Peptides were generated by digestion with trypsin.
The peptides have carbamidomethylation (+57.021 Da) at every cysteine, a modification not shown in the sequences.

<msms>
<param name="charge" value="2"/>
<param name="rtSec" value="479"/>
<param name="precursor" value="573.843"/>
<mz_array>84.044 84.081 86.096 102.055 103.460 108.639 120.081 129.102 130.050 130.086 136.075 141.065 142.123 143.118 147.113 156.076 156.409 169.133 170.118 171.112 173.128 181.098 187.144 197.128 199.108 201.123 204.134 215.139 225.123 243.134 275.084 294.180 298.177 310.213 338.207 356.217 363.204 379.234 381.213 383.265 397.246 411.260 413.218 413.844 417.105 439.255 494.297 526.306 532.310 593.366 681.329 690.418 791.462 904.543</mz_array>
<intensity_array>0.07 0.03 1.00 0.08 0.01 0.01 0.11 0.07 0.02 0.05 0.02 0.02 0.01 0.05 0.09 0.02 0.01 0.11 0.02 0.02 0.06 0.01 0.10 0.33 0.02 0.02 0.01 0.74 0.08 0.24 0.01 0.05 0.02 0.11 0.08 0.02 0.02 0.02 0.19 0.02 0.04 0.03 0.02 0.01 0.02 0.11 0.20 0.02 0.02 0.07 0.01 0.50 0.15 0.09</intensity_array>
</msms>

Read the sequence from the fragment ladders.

Neutral mass 1145.671 Da (precursor m/z 573.843, 2+).

Start at 19.018 (water plus a proton) and follow the y series from the C-terminus:
y1 147.113: +128.095 = K
y2 294.180: +147.067 = F
y3 381.213: +87.033 = S
y4 494.297: +113.084 = L/I
y5 593.366: +99.069 = V
y6 690.418: +97.052 = P
y7 791.462: +101.044 = T
y8 904.543: +113.081 = L/I
Delta (MH+ - last y): 242.14 = a gap (could be E + L/I, or K + N, in either order)

b ladder, starting at 1.007 for a proton, read from the N-terminus:
b2 243.134: +242.127 = a gap (could be E + L/I, or K + N, in either order)
b3 356.217: +113.083 = L/I

That gives [gap 242.127]LTPVLSFK; these steps do not settle the rest. I and L are not distinguished.

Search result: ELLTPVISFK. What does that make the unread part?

EL weighs 242.127, for the gap of 242.127.
The peptide's calculated mass is 1145.670 Da.

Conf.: near certain, 99%
Interpreted peaks: y1 = 147.113; y2 = 294.180; y3 = 381.213; y4 = 494.297; y5 = 593.366; y6 = 690.418; y7 = 791.462; y8 = 904.543; b2 = 243.134; b3 = 356.217; y1-H2O = 129.102; y1-NH3 = 130.086; y3-H2O = 363.204; b2-H2O = 225.123; b3-H2O = 338.207; b4-H2O = 439.255; a1 = 102.055; a2 = 215.139; int(PV-CO) = 169.133; int(TP-CO) = 171.112; int(IS-CO) = 173.128; int(TP-H2O) = 181.098; int(PV) = 197.128; int(TP) = 199.108; int(IS) = 201.123; int(TPV) = 298.177; int(PVI) = 310.213; int(PVIS) = 397.246; int(LTPV) = 411.260; imm E-H2O = 84.044; imm K-NH3 = 84.081; imm L/I = 86.096; imm F = 120.081